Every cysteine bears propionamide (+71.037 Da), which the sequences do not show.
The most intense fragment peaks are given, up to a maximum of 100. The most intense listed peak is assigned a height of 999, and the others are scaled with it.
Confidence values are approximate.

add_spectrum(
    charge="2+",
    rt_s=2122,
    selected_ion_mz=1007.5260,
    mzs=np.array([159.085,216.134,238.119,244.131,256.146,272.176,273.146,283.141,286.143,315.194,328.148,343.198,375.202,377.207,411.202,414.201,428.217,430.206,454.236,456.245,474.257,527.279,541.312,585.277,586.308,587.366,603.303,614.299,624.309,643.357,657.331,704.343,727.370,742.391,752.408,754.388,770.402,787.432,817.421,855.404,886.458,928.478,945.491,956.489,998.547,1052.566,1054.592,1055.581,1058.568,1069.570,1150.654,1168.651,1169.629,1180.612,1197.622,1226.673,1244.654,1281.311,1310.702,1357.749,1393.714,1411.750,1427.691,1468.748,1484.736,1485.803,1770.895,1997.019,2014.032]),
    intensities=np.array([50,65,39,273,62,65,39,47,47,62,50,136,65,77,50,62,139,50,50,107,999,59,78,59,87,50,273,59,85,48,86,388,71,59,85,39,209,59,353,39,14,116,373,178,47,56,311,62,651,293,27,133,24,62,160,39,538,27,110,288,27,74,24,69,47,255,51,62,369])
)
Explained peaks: 216.13 = a3 | 244.13 = b3 | 328.15 = int. TEP | 343.20 = b4 | 377.21 = y3 | 414.20 = int. VGEQ | 428.22 = int. GEQL | 456.25 = y4-H2O | 474.26 = y4 | 541.31 = int. QLWL | 585.28 = y5-H2O | 603.30 = y5 | 657.33 = b7 | 704.34 = y6 | 752.41 = b8-H2O | 770.40 = b8 | 817.42 = y7 | 928.48 = y8-NH3 | 945.49 = y8 | 956.49 = b9 | 1058.57 = y9 | 1069.57 = b10 | 1169.63 = a11 | 1180.61 = b11-NH3 | 1197.62 = b11 | 1244.65 = y10 | 1310.70 = b12 | 1357.75 = y11 | 1411.75 = b13 | 1468.75 = y12-NH3 | 1485.80 = y12 | 1770.90 = y15
Plausible peptides:
- SGVVGEQLWLQITEPTEK | very strong, 99%
PTMs: none | Calculated mass: 2013.0419 Da | Precursor error: -2.2 ppm | Backbone bonds with an ion: 12 of 17 | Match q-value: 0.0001 | Order taken from the database: S1-V3, G5-E6, T16-K18

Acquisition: Source species: Dicentrarchus labrax. Experimental condition: run type: pooled QC. Digestion was done with trypsin. Measured on TripleTOF 5600.